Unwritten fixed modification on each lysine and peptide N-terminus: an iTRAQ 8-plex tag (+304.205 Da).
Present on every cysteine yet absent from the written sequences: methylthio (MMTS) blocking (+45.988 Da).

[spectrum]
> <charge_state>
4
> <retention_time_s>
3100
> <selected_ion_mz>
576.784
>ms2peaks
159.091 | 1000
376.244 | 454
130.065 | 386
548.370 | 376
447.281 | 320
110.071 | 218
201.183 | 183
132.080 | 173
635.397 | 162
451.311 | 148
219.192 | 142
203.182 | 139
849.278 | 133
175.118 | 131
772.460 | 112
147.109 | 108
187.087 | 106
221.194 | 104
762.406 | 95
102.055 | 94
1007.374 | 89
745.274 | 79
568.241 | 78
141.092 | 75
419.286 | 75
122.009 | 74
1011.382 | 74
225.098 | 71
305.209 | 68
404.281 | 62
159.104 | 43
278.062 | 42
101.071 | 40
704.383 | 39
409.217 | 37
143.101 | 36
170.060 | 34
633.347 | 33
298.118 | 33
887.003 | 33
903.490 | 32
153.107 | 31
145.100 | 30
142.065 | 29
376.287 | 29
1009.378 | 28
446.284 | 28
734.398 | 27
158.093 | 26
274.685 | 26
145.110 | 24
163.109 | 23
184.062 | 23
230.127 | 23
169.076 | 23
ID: AAEWASGCQFMHSPK
ID confidence: near certain, 99%
Modifications: only the fixed ones; Explained intensity: 53%; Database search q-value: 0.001; Protein: GLIPR1-like protein 1 (GLIPR1L1, A0A0V1ECP8); Location: 230-244; Observed mass: 2303.107 Da; Residues the ladder does not order: E3-W4, A5-F10
Ion assignments: immonium Q 101.071 | immonium E 102.055 | immonium H 110.071 | immonium W 159.091 | y2++ 274.685 | int CQ 278.062 | cleaved tag 305.209 | b1 376.244 | a2 419.286 | b2 447.281 | y1 451.311 | y2 548.370 | y3 635.397 | b4 762.406 | y4 772.460 | y5 903.490

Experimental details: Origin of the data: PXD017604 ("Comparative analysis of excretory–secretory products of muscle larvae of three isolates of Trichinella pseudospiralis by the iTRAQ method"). The origin of the sample is Trichinella pseudospiralis. Proteins were digested with trypsin. Instrument used: Q Exactive.